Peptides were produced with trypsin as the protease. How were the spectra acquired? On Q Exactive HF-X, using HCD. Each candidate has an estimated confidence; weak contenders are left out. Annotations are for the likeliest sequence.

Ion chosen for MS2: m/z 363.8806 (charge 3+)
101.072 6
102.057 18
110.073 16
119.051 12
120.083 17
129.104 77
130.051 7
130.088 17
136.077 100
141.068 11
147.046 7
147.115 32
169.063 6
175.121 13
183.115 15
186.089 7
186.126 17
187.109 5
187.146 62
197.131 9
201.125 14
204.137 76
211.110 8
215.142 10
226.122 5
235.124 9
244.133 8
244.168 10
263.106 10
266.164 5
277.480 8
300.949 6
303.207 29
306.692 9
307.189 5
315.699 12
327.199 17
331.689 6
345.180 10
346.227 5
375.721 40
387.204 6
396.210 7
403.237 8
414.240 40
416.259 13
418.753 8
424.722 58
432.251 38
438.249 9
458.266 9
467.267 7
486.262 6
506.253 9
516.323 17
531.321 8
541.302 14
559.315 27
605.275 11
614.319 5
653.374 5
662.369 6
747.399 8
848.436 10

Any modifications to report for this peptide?
None to report.

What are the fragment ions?
m/z 147.12: y1
m/z 204.14: y2
m/z 303.21: y3
m/z 432.25: y4
m/z 531.32: y5
m/z 266.16: y5 2+
m/z 747.40: y7
m/z 438.25: y8 2+
m/z 215.14: b2
m/z 458.27: b4
m/z 559.32: b5
m/z 129.10: y1-H2O
m/z 130.09: y1-NH3
m/z 186.13: y2-H2O
m/z 187.11: y2-NH3
m/z 414.24: y4-H2O
m/z 197.13: b2-H2O
m/z 541.30: b5-H2O
m/z 187.15: a2
m/z 345.18: internal KDT
m/z 102.06: Imm-E

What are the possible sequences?
TIKDTVEVGK
Estimated confidence: firm, 99%